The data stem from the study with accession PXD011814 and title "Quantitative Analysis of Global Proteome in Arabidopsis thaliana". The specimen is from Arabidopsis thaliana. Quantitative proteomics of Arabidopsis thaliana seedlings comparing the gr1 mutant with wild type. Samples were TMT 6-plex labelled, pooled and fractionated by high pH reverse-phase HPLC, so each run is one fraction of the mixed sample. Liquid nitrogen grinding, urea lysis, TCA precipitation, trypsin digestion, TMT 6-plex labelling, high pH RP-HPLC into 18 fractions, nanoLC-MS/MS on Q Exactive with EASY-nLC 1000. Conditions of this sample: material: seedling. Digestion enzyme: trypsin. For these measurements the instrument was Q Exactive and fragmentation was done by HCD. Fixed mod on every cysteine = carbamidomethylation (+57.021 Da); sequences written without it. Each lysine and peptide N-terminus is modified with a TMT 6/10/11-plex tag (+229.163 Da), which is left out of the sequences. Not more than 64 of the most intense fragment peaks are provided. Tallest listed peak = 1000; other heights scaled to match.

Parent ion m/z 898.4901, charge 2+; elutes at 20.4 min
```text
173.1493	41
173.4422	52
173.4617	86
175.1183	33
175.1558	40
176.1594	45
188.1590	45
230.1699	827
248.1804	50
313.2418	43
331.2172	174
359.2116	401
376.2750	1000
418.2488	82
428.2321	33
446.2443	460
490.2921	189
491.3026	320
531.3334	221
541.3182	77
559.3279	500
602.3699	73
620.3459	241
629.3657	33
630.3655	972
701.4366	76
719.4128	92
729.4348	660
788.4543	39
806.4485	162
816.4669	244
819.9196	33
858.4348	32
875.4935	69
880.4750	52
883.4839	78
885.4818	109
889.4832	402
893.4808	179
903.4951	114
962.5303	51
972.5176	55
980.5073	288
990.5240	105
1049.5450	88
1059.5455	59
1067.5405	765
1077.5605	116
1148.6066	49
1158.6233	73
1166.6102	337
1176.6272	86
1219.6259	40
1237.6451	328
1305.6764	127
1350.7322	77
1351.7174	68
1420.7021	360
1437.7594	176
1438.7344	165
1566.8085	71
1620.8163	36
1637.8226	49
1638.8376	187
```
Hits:
- ESLAVSSSSVEDK (confidence 99%)
Modifications: only the fixed ones | Chemical formula: C70[13C]8H132N16[15N]2O29 | Calculated mass: 1794.9617 Da | Mass error: +2.2 ppm | Neutral mass: 1794.966 Da | Order not fixed by the main ion series: none
Marked peaks: 230.17 (cleaved tag), 331.22 (a1), 359.21 (b1), 376.28 (y1), 418.25 (a2), 428.23 (b2-H2O), 446.24 (b2), 491.30 (y2), 531.33 (a3), 541.32 (b3-H2O), 559.33 (b3), 602.37 (a4), 620.35 (y3), 630.37 (b4), 701.44 (a5), 719.41 (y4), 729.43 (b5), 806.45 (y5), 816.47 (b6), 885.48 (b7-H2O), 889.48 (parent-H2O++), 893.48 (y6), 903.50 (b7), 962.53 (a8), 972.52 (b8-H2O), 980.51 (y7), 990.52 (b8), 1059.55 (b9-H2O), 1067.54 (y8), 1077.56 (b9), 1148.61 (y9-H2O), 1158.62 (b10-H2O), 1166.61 (y9), 1176.63 (b10), 1219.63 (y10-H2O), 1237.65 (y10), 1305.68 (b11), 1350.73 (y11), 1420.70 (b12), 1437.76 (y12)